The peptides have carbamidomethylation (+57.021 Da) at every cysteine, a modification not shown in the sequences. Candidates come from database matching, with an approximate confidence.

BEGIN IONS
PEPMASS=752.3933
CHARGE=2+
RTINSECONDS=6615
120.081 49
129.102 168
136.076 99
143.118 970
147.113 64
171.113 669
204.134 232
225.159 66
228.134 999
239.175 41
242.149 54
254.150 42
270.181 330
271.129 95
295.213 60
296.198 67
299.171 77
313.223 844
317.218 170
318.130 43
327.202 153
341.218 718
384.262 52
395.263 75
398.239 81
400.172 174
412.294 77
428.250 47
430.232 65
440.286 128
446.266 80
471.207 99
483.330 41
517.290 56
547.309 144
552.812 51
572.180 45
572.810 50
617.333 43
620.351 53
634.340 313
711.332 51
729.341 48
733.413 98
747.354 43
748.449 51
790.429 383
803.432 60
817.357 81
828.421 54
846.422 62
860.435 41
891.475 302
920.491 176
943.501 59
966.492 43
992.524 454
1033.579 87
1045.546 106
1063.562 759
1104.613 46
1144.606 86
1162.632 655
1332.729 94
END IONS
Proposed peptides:
1. [Formyl]-IEEALGDKAVFAGR | 0.30
Fragment ions: 120.08: Imm-F; 271.13: b2; 400.17: b3; 471.21: b4; 517.29: y10++; 552.81: y11++; 617.33: y12++; 620.35: y6; 748.45: y7; 920.49: y9; 1033.58: y10; 1104.61: y11

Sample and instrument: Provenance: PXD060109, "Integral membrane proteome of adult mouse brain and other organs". The biological material was derived from Mus musculus. Sample details: genotype: wild type; material: skeletal muscle; extract: integral membrane fraction (carbonate-extracted); time: adult. enzyme=trypsin.